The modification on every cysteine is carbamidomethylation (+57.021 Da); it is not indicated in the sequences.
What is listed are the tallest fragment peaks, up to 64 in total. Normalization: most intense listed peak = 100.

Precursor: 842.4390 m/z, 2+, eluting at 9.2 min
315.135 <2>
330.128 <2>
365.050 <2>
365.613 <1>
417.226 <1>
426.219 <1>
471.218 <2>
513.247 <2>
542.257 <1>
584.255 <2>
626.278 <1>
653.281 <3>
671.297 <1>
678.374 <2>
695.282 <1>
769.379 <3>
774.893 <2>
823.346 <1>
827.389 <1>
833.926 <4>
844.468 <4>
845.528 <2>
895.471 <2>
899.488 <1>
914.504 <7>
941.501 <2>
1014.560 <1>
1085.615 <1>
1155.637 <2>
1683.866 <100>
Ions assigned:
y8: 914.504
y11: 1155.637
b3: 330.128
b8: 671.297
b10: 827.389
b16++: 769.379
b8-H2O: 653.281
precursor-NH3++: 833.926
precursor: 1683.866
Best match: EAEAGAAAVGPSREQLK (confidence 90%)
Monoisotopic mass: 1682.8588 Da | Precursor mass error: +2.8 ppm | Matched intensity: 78% | Residues the ladder does not order: E1-E3, A4-A6, P11-L16

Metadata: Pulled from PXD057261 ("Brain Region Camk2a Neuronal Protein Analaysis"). The sample analysed here came from Mus musculus. Brain tissue sonicated in urea/SDS lysis buffer, lipid and nucleic acid removal, pre-clearing, enrichment of azide-labelled proteins on DBCO agarose beads, digestion, desalting; nanoElute C18 25 cm, 32 min gradient, timsTOF Pro DDA-PASEF. Sample conditions: extract: BONCAT-labelled protein enrichment (DBCO beads). Proteolysis was carried out with trypsin. Instrument | timsTOF Pro.